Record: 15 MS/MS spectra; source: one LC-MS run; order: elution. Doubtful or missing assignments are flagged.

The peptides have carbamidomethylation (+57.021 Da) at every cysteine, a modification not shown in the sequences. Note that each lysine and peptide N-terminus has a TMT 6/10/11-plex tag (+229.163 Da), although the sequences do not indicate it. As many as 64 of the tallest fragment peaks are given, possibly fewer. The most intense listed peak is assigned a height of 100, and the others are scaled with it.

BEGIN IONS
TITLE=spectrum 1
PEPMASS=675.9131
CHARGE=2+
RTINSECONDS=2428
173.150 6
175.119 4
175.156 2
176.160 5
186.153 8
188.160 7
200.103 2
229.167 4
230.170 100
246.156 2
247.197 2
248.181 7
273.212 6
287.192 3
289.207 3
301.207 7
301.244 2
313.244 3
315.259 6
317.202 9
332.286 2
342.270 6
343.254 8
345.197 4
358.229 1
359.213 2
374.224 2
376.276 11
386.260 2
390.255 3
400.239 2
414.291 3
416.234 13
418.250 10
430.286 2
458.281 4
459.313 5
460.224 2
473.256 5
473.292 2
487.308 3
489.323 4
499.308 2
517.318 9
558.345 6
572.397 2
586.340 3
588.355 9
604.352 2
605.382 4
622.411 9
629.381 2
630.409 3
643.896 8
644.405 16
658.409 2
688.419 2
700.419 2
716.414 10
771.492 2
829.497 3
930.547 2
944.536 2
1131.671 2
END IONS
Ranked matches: no reliable match

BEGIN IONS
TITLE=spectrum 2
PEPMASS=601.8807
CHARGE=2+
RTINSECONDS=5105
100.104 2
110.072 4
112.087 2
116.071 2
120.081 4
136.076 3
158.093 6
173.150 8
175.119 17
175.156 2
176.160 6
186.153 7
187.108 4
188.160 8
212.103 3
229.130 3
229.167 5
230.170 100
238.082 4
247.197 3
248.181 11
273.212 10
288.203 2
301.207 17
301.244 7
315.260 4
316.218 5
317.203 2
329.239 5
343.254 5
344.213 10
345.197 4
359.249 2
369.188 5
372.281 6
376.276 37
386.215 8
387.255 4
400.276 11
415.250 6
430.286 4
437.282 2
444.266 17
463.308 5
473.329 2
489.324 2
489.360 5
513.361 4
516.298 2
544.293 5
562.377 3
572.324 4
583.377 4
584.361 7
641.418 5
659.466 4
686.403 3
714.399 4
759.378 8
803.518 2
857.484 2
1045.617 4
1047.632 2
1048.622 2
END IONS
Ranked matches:
1) NAEGLLK	tentative, 45%
2) something else	tentative, 55%
What each peak is: y1 (376.276), y2 (489.360), y4 (659.466), b1 (344.213), b2 (415.250), b3 (544.293), b5 (714.399), y1-17 (359.249), a1 (316.218), a2 (387.255), a3 (516.298), a5 (686.403), cleaved tag (230.170)

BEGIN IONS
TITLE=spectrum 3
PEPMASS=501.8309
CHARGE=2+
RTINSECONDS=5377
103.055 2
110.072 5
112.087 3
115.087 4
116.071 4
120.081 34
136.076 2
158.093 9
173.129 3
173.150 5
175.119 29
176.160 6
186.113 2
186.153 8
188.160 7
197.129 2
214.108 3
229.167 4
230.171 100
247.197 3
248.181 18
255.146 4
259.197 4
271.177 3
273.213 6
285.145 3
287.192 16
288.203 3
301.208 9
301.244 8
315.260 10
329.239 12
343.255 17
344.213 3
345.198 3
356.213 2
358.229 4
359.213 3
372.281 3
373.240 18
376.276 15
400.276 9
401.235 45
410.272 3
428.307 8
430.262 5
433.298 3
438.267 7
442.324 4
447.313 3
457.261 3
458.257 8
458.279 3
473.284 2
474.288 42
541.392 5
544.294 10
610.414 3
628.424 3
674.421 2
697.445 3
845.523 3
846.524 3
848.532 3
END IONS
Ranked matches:
1) VVLSSIR	fairly confident, 85%
2) something else	doubtful, 15%
Bonds covered: 6 of 6
What each peak is: y1 (175.119), y2 (288.203), y6 (674.421), b1 (329.239), b2 (428.307), b3 (541.392), b4 (628.424), y1-17 (158.093), y2-17 (271.177), b4-18 (610.414), b5-18 (697.445), a1 (301.244), immonium R-17 (112.087), cleaved tag (230.171)

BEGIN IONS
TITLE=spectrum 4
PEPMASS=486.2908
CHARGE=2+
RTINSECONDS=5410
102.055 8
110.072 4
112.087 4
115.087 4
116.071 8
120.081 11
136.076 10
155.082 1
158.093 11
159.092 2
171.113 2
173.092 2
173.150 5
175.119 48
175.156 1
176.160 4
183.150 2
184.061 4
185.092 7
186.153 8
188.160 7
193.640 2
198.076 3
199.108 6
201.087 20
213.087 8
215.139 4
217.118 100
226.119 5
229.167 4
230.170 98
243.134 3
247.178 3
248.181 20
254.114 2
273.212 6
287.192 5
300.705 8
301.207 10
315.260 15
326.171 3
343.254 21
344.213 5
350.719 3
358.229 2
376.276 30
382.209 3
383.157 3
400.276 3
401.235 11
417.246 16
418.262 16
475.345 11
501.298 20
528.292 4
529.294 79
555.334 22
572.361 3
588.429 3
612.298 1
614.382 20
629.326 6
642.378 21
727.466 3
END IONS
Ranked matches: no peptide assigned

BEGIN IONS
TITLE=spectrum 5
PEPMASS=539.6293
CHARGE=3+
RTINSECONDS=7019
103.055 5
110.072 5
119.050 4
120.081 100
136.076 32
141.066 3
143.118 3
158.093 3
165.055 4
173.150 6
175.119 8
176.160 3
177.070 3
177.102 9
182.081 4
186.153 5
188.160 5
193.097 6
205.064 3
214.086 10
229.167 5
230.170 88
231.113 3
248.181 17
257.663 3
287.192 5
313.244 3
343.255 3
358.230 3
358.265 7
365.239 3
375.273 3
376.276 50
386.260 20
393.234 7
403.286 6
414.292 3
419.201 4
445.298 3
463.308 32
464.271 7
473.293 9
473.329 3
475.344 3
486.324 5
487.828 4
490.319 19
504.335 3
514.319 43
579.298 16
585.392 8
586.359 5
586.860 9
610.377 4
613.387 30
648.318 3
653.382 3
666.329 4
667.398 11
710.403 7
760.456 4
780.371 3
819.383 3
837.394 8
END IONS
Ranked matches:
1) YADSNGLGFSK	confident, 99%
Bonds covered: 10 of 10 | Protein match: Photosystem II reaction center Psb28 protein (EHUX00137_LOCUS2774, A0A7S3VYJ3)
What each peak is: y1 (376.276), y2 (463.308), y3 (610.377), y4 (667.398), b1 (393.234), b2 (464.271), b3 (579.298), b4 (666.329), b5 (780.371), b6 (837.394), y1-18 (358.265), y2-18 (445.298), b4-18 (648.318), b6-18 (819.383), a1 (365.239), immonium F (120.081), immonium Y (136.076), cleaved tag (230.170)
Probable second peptide in the scan: GVQVFM[Oxidation]GYNK, charge 3, m/z 539.64; its peaks: b2 (386.260), y2 (490.319), b3 (514.319), b4 (613.387), y3 (653.382), y4 (710.403), b5 (760.456)

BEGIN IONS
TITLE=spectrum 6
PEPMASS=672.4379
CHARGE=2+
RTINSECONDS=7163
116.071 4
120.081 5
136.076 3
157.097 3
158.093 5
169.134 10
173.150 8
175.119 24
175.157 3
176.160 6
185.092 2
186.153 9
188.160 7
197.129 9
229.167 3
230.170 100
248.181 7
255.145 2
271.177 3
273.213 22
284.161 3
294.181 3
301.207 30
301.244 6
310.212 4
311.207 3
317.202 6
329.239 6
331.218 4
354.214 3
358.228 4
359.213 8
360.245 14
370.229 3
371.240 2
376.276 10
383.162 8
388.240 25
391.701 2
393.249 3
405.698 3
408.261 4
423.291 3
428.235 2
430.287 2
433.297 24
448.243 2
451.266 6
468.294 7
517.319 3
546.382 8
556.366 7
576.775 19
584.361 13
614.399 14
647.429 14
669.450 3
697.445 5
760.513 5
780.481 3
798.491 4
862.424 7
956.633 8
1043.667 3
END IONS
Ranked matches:
1) ASPVITIGK	confident, 99%
Bonds covered: 7 of 8 | Protein match: Proteasome subunit beta (EHUX00137_LOCUS709, A0A6S9XP14)
What each peak is: y1 (376.276), y2 (433.297), y3 (546.382), y4 (647.429), y5 (760.513), y7 (956.633), y8 (1043.667), b1 (301.207), b2 (388.240), b4 (584.361), b5 (697.445), b6 (798.491), b2-18 (370.229), b6-18 (780.481), a1 (273.213), a2 (360.245), a4 (556.366), a5 (669.450), SPV internal (284.161), PVI internal (310.212), cleaved tag (230.170)

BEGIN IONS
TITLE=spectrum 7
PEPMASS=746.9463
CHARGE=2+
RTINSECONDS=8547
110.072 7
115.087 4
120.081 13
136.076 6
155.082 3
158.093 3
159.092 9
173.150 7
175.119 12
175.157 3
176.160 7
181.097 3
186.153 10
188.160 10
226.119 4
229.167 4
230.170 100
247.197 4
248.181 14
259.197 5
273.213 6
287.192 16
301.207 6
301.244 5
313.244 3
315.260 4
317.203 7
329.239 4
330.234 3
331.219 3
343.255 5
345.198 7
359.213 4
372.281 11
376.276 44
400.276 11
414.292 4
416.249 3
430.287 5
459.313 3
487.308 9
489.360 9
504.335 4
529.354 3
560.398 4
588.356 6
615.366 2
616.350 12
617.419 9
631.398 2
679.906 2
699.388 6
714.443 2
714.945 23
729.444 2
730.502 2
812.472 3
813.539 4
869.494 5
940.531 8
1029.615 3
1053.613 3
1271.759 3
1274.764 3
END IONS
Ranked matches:
1) GLSEM[Oxidation]LGALK	confident, 99%
Bonds covered: 9 of 9
What each peak is: y1 (376.276), y2 (489.360), y3 (560.398), y4 (617.419), y5 (730.502), b1 (287.192), b2 (400.276), b3 (487.308), b4 (616.350), y6-64 (813.539), y8-64 (1029.615), b5-64 (699.388), b6-64 (812.472), b7-64 (869.494), b8-64 (940.531), b9-64 (1053.613), a1 (259.197), a2 (372.281), a3 (459.313), a4 (588.356), p-64^2 (714.945), cleaved tag (230.170)

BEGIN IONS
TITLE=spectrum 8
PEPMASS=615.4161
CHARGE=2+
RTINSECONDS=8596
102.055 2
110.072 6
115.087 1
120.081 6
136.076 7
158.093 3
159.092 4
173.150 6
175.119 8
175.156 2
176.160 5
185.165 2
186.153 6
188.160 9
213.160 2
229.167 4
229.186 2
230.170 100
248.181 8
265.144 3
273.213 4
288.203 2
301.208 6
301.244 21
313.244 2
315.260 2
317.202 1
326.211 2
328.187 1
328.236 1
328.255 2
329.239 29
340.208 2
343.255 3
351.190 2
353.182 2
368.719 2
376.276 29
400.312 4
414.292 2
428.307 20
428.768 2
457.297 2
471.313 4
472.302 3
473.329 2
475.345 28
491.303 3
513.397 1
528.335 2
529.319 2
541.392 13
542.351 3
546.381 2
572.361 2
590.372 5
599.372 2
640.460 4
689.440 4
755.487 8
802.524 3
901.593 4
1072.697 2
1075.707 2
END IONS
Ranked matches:
1) VVLVDVK	fairly confident, 95%
Bonds covered: 6 of 6
What each peak is: y1 (376.276), y2 (475.345), y3 (590.372), y4 (689.440), y5 (802.524), y6 (901.593), b1 (329.239), b2 (428.307), b3 (541.392), b4 (640.460), b5 (755.487), y3-18 (572.361), a1 (301.244), a2 (400.312), a3 (513.397), VL-28 internal (185.165), VL internal (213.160), LVD internal (328.187), cleaved tag (230.170)

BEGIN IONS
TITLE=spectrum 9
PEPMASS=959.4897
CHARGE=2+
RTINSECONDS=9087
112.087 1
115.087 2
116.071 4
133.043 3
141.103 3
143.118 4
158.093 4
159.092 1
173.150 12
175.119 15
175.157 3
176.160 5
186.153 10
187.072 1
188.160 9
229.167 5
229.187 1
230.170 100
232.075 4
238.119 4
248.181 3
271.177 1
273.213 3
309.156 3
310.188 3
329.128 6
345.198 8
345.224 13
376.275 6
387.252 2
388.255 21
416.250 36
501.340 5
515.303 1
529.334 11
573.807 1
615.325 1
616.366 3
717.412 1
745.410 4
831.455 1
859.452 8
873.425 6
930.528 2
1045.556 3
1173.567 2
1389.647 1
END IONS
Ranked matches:
1) WISENVSPACAEGIR	confident, 99%
Bonds covered: 8 of 14 | Protein match: Triosephosphate isomerase (EMIHUDRAFT_438339, R1BGG4)
What each peak is: y1 (175.119), y3 (345.224), y8 (873.425), y11 (1173.567), y13 (1389.647), b1 (416.250), b2 (529.334), b3 (616.366), b4 (745.410), b5 (859.452), b7 (1045.556), y1-17 (158.093), y2-17 (271.177), a1 (388.255), a2 (501.340), a4 (717.412), a5 (831.455), PAC internal (329.128), immonium R-17 (112.087), immonium C(cam) (133.043), immonium W (159.092), cleaved tag (230.170)

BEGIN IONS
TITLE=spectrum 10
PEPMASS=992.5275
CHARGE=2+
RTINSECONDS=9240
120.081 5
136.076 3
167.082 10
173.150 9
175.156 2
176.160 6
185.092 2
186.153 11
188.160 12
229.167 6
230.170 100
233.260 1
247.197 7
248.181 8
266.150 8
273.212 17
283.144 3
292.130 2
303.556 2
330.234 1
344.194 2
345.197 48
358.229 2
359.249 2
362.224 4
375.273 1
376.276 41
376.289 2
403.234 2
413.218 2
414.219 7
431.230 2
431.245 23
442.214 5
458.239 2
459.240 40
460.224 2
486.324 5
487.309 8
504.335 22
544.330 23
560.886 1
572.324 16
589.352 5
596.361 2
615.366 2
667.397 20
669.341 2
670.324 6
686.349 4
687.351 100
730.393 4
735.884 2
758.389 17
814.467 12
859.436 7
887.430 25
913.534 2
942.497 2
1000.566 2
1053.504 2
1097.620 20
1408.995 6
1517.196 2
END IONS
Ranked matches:
1) DNLDAEPSVFYQK	confident, 99%
Bonds covered: 12 of 12
What each peak is: y1 (376.276), y2 (504.335), y3 (667.397), y4 (814.467), y5 (913.534), y6 (1000.566), y7 (1097.620), b1 (345.197), b2 (459.240), b3 (572.324), b4 (687.351), b5 (758.389), b6 (887.430), y1-17 (359.249), y2-18 (486.324), y2-17 (487.309), b2-17 (442.214), b4-18 (669.341), b4-17 (670.324), b8-18 (1053.504), a2 (431.245), a3 (544.330), a5 (730.393), a6 (859.436), PS-18 internal (167.082), PS internal (185.092), YQ internal (292.130), PSVF internal (431.230), immonium F (120.081), immonium Y (136.076), cleaved tag (230.170)

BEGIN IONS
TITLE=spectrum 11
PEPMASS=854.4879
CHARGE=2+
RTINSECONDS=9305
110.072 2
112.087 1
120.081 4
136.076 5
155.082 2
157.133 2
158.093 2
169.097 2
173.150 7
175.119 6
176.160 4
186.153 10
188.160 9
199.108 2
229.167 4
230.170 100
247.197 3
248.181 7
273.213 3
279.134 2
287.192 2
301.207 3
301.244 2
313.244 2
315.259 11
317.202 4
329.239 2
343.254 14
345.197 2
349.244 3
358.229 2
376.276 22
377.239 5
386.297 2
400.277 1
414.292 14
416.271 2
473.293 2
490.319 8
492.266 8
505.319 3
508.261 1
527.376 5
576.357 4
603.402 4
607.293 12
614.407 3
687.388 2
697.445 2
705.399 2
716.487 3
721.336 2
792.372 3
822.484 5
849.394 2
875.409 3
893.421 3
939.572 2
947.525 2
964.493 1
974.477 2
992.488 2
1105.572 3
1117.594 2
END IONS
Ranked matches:
1) FDDNATVIINK	confident, 99%
Bonds covered: 10 of 10 | Protein match: Large ribosomal subunit protein uL14c (rpl14, Q4G356)
What each peak is: y1 (376.276), y2 (490.319), y3 (603.402), y4 (716.487), b1 (377.239), b2 (492.266), b3 (607.293), b4 (721.336), b5 (792.372), b6 (893.421), b7 (992.488), b8 (1105.572), y2-17 (473.293), b6-18 (875.409), b7-18 (974.477), a1 (349.244), a7 (964.493), immonium F (120.081), cleaved tag (230.170)

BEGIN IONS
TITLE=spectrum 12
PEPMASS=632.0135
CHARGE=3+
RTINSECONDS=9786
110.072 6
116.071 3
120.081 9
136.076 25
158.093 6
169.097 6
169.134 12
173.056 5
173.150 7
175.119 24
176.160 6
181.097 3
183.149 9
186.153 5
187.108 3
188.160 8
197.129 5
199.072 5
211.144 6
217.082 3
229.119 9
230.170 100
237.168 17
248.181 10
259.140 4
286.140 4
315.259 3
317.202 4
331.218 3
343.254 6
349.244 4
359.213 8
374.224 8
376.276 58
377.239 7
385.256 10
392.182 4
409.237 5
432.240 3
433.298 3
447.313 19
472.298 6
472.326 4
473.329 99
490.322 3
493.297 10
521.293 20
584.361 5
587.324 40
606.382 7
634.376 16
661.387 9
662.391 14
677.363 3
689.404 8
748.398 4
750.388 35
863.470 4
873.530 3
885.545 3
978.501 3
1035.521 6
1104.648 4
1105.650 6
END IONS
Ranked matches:
1) ELDYLDGAVSEPK	confident, 99%
Bonds covered: 10 of 12 | Protein match: Phosphoglycerate kinase (PGK_1, R1FZ52)
What each peak is: y1 (376.276), y2 (473.329), y2^2 (237.168), y4 (689.404), b1 (359.213), b2 (472.298), b3 (587.324), b4 (750.388), b5 (863.470), b6 (978.501), b7 (1035.521), y3-18 (584.361), a1 (331.218), VS-18 internal (169.097), DG internal (173.056), VS internal (187.108), SE-18 internal (199.072), SE internal (217.082), LD internal (229.119), LDG internal (286.140), LDY internal (392.182), immonium Y (136.076), cleaved tag (230.170)

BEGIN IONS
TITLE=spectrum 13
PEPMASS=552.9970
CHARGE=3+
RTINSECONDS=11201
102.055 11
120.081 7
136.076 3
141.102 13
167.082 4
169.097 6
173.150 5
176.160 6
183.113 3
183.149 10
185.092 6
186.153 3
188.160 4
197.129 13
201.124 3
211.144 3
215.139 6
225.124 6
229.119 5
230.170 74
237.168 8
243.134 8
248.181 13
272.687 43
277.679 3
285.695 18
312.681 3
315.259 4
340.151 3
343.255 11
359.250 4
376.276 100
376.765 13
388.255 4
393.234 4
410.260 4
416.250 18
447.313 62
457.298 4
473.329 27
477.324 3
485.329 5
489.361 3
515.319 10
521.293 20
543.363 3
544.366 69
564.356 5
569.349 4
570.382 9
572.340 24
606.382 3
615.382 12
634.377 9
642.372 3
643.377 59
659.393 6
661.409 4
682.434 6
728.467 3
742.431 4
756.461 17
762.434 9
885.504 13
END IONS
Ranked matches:
1) WVGALEIDPAK	confident, 99%
Bonds covered: 10 of 10 | Protein match: Uncharacterized protein (EMIHUDRAFT_239558, R1CKP5)
What each peak is: y1 (376.276), y2 (447.313), y3 (544.366), y3^2 (272.687), y4 (659.393), b1 (416.250), b2 (515.319), b3 (572.340), b4 (643.377), b5 (756.461), b6 (885.504), y1-17 (359.250), y4-17 (642.372), a1 (388.255), a4 (615.382), a5 (728.467), PA-28 internal (141.102), PA internal (169.097), ID-28 internal (201.124), LE-28 internal (215.139), LE-18 internal (225.124), ID internal (229.119), LE internal (243.134), immonium E (102.055), cleaved tag (230.170)

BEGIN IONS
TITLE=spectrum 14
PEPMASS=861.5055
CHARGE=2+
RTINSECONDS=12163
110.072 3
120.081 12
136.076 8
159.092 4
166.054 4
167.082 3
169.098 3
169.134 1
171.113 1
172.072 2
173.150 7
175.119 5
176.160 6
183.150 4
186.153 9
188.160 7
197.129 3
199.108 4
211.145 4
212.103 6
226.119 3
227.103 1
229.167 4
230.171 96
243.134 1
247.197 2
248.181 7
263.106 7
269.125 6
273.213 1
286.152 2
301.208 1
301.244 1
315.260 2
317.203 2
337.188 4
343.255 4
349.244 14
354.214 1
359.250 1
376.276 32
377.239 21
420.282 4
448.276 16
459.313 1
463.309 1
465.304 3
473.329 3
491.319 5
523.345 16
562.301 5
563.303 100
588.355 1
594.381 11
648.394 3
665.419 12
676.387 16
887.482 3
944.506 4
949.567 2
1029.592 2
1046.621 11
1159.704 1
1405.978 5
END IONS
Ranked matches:
1) FADLPNGIAAFK	confident, 99%
Bonds covered: 11 of 11
What each peak is: y1 (376.276), y2 (523.345), y3 (594.381), y4 (665.419), y7 (949.567), y8 (1046.621), y9 (1159.704), b1 (377.239), b2 (448.276), b3 (563.303), b4 (676.387), b6 (887.482), b7 (944.506), y1-17 (359.250), y4-17 (648.394), y8-17 (1029.592), a1 (349.244), a2 (420.282), GI internal (171.113), NG internal (172.072), LP-28 internal (183.150), LP internal (211.145), PN internal (212.103), PNG internal (269.125), immonium F (120.081), cleaved tag (230.171)

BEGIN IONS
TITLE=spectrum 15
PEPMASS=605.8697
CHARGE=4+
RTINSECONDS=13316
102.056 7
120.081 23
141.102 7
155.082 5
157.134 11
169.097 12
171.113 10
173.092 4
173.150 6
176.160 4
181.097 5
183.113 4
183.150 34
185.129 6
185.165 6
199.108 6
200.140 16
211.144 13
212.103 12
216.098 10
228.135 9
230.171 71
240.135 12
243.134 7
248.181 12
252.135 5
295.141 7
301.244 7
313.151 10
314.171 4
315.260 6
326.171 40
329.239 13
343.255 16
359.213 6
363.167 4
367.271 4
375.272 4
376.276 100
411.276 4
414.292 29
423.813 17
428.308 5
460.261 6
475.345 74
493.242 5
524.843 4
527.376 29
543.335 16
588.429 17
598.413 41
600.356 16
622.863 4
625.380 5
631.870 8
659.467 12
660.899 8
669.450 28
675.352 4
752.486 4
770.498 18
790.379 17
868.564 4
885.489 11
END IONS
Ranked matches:
1) LAIAATPTPNTPAALEALVK	confident, 99%
Bonds covered: 10 of 19 | Protein match: Uncharacterized protein (EMIHUDRAFT_98480, R1FPX8)
What each peak is: y1 (376.276), y2 (475.345), y3 (588.429), y4 (659.467), b1 (343.255), b2 (414.292), b3 (527.376), b4 (598.413), b5 (669.450), b6 (770.498), b6-18 (752.486), a1 (315.260), PA-28 internal (141.102), AT-18 internal (155.082), AI-28 internal (157.134), PA internal (169.097), TP-28 internal (171.113), AT internal (173.092), TP-18 internal (181.097), AI internal (185.129), TP internal (199.108), PN internal (212.103), NT internal (216.098), PAA internal (240.135), LE internal (243.134), TPN-18 internal (295.141), TPN internal (313.151), ALE internal (314.171), immonium E (102.056), cleaved tag (230.171)

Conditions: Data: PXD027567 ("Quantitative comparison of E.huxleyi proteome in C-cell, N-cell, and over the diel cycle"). Biological source: Emiliania huxleyi. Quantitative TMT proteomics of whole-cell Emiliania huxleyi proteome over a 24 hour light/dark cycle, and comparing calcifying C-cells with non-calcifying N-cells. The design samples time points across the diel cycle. The sample was digested using trypsin. Data were collected with HCD fragmentation on Q Exactive HF.